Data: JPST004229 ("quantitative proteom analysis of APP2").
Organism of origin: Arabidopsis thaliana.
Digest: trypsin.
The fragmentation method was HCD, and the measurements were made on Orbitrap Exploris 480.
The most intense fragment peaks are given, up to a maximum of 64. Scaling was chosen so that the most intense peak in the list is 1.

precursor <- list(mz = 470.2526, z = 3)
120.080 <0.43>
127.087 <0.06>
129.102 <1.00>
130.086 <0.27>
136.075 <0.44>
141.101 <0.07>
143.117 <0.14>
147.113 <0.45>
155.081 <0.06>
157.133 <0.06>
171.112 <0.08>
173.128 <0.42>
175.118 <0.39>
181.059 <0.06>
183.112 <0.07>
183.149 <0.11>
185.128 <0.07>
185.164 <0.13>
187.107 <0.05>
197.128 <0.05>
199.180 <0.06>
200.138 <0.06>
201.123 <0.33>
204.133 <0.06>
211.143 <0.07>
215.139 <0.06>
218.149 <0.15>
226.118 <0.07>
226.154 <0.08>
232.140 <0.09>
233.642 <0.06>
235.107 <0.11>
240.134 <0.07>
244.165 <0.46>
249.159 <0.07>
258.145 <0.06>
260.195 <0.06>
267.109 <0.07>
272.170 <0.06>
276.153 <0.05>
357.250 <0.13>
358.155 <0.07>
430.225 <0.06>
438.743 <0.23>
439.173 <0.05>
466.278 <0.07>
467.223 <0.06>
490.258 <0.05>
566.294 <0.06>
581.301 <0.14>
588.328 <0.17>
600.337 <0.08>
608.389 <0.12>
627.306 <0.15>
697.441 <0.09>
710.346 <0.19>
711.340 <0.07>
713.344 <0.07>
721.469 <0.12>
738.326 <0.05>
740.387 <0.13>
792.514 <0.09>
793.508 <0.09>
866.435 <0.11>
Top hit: KVSDLGVEDYKR (99%)
Mods: none
Elemental formula: C61H101N17O21
Calculated monoisotopic mass: 1407.7358 Da
Mass error: +0.1 ppm
Bond coverage: 7 of 11
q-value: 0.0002
Observed mass: 1407.736 Da
Stretches of unproven order: K1-D4, Y10-K11
Ion assignments:
- 136.075: imm. Y
- 175.118: y1
- 211.143: b2-NH3
- 233.642: y3 2+
- 430.225: b4
- 466.278: y3
- 490.258: y8 2+
- 581.301: y4
- 600.337: b6
- 710.346: y5
- 866.435: y7